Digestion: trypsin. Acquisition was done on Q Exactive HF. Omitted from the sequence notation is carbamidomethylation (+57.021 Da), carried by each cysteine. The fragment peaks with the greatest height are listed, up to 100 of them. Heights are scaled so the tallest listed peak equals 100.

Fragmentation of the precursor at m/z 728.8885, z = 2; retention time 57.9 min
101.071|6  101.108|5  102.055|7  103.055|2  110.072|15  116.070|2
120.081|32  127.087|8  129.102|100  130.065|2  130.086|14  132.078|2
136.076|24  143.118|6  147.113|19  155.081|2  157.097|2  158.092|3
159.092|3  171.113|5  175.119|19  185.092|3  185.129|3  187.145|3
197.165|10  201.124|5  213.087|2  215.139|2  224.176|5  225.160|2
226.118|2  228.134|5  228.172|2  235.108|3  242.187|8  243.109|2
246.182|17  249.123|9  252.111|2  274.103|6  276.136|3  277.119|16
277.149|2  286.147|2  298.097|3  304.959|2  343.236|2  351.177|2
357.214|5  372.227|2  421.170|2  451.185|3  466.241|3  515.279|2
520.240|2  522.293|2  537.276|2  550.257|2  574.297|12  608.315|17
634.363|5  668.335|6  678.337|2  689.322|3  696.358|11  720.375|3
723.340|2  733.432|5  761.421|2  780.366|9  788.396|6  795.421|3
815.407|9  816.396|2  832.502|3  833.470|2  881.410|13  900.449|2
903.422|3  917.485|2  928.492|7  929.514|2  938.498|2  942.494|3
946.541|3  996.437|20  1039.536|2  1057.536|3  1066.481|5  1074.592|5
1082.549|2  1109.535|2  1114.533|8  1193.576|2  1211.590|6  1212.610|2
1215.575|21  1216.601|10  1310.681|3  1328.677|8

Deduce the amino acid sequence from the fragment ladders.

For the precursor at m/z 728.8885 in charge state 2+, the neutral mass is 1455.762 Da.

From a start of water plus a proton (19.018), the y ions read from the C-terminal end:
y1 147.113: +128.095 = K
y2 246.182: +99.069 = V
y4 522.293: +276.111 = a gap, perhaps E + F
y6 696.358: +174.065 = a gap consistent with S + S
y7 795.421: +99.063 = V
y8 942.494: +147.073 = F
y9 1057.536: +115.042 = D
y 1328.677: +271.141 = a gap, perhaps D + R
Step from the last y ion to MH+: 128.09 = K

b series, read from the N-terminus, beginning at a proton (1.007):
b2 242.187: +241.180 = a gap, perhaps K + L/I
b3 343.236: +101.049 = T
b5 515.279: +172.043 = a gap, perhaps D + G
b7 761.421: +246.142 = a gap, perhaps F + V
b 1082.549: +321.128 = unidentified residues
b 1211.590: +129.041 = E
Spacing between the final b ion and MH+ minus water: 227.17 = a gap, perhaps K + V

b 242.187 plus y 1328.677 differs from the neutral mass plus two protons by 113.09 = L/I
b 343.236 plus y 1057.536 differs from the neutral mass plus two protons by 57.01 = G
b 1082.549 plus y 522.293 differs from the neutral mass plus two protons by 147.06 = F

Together the steps give KLTGDFV<174.065>FEVK, with each open stretch written as its mass. L is written for L/I.

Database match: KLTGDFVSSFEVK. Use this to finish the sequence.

174.065: SS, 174.064 by calculation
Total: 1455.761 Da calculated, 1455.762 Da from the precursor.

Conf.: confident
Fragment assignments: 129.10 -> y1-H2O, 120.08 -> imm(F), 1215.58 -> y11, 147.11 -> y1, 246.18 -> y2, 130.09 -> y1-NH3, 696.36 -> y6, 1328.68 -> y12, 242.19 -> b2, 1114.53 -> y10, 102.06 -> imm(E), 1211.59 -> b11, 274.10 -> int TGD, 357.21 -> y3-H2O, 224.18 -> b2-H2O, 101.11 -> a1, 942.49 -> y8, 451.19 -> int SSFE, 720.38 -> precursor-NH3^2, 795.42 -> y7, 1310.68 -> b12, 1057.54 -> y9, 522.29 -> y4, 225.16 -> b2-NH3, 917.49 -> b9-H2O, 515.28 -> b5, 1082.55 -> b10, 761.42 -> b7, 421.17 -> int TGDF, 343.24 -> b3, 678.34 -> y6-H2O, 1193.58 -> b11-H2O, 228.17 -> y2-H2O